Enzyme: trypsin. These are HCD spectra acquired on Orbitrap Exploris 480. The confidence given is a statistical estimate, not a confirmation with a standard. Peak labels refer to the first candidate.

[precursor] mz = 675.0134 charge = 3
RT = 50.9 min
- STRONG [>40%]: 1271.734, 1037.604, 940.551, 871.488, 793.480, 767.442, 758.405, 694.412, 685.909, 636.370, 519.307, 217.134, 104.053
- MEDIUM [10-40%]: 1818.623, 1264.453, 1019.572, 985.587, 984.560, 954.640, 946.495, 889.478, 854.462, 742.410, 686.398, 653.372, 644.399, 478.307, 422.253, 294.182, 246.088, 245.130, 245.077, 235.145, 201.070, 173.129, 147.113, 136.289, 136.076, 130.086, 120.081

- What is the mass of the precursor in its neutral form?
  In daltons, 2022.018, from (m/z − 1.00728) × 3.

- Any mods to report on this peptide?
  No, nothing to report.

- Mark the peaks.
  147.113: y1
294.182: y2
478.307: y4
1271.734: y11
636.370: y11^2
685.909: y12^2
767.442: y13^2
889.478: y15^2
946.495: y16^2
246.088: b2
130.086: y1-17
104.053: imm(M)
120.081: imm(F)
136.076: imm(Y)

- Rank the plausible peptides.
  MNDEYVSTEHLLLAIFK (confident)
Further peaks fit a co-eluting peptide: LSSNDKILLPFVSSFLIK (3+, m/z 674.40): y6 694.412, b7 758.405, y7 793.480, b8 871.488, y8 940.551, y9 1037.604